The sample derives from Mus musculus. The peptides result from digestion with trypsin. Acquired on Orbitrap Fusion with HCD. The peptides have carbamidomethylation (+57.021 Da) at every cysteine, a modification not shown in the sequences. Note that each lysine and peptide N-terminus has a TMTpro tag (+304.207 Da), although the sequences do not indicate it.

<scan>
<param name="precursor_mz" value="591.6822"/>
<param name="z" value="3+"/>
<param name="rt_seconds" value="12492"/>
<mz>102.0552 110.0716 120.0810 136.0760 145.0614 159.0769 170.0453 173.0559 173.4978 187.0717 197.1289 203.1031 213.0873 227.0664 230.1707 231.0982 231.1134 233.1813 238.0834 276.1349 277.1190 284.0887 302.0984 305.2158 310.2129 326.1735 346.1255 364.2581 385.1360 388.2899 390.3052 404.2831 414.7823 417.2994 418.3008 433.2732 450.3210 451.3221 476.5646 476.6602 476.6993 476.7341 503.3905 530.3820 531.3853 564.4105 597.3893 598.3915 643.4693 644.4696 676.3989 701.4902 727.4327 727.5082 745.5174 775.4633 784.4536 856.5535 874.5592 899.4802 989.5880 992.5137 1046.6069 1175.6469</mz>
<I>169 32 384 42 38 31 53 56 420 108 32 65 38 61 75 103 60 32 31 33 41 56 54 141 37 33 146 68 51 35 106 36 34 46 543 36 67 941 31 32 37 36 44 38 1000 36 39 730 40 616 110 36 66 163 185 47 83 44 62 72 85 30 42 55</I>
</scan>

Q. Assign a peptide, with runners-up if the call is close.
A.
- IIITEDGEFK (99%)

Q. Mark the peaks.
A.
- immonium E, 102.06
- immonium F, 120.08
- internal DG-28, 145.06
- internal GE-28, 159.08
- internal DG, 173.06
- internal GE, 187.07
- internal TE-28, 203.10
- internal TE-18, 213.09
- internal TE, 231.10
- internal EF, 277.12
- internal EDG-18, 284.09
- internal EDG, 302.10
- cleaved tag, 305.22
- internal TED, 346.13
- a1, 390.31
- b1, 418.30
- y1, 451.32
- a2, 503.39
- b2, 531.39
- y2, 598.39
- b3, 644.47
- y3, 727.43
- b4-18, 727.51
- b4, 745.52
- y4, 784.45
- b5-18, 856.55
- b5, 874.56
- y5, 899.48
- b6, 989.59
- b7, 1046.61
- b8, 1175.65

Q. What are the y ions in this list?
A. y1, y2, y3, y4 and y5.